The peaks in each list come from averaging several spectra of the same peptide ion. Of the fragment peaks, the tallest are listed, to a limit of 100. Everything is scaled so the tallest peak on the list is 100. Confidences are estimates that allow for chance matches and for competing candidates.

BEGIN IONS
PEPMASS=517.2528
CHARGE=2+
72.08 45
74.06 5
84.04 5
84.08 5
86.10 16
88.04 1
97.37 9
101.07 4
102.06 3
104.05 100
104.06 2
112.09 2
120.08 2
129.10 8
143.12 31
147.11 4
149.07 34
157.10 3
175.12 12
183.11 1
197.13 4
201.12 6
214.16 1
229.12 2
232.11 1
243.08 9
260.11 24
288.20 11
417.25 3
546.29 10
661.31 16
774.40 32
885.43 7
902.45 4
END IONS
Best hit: MQLN[+0.9840]EELR 0.99
Modifications: deamidation on N4 | Monoisotopic mass: 1032.4910 Da | Share of listed intensity explained: 63% | Backbone bonds with an ion: 7 of 7 | Source protein: ATP-dependent protease ATPase subunit HslU (hslU, P0A6H5) | Location: 38-45 | Species: Escherichia coli | Order taken from the database: none
Ions assigned: {"y1": 175.12, "y2": 288.20, "y3": 417.25, "y4": 546.29, "y5": 661.31, "y6": 774.40, "y7": 902.45, "b2": 260.11, "y7-NH3": 885.43, "b2-NH3": 243.08, "a2": 232.11, "internal LN[+0.9840]-CO": 201.12, "internal LN[+0.9840]": 229.12, "imm(E-H2O)": 84.04, "imm(L/I)": 86.10, "imm(Q)": 101.07, "imm(E)": 102.06, "imm(M)": 104.05, "imm(R-NH3)": 112.09}

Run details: The sample analysed here came from Escherichia coli. Frag. method: HCD.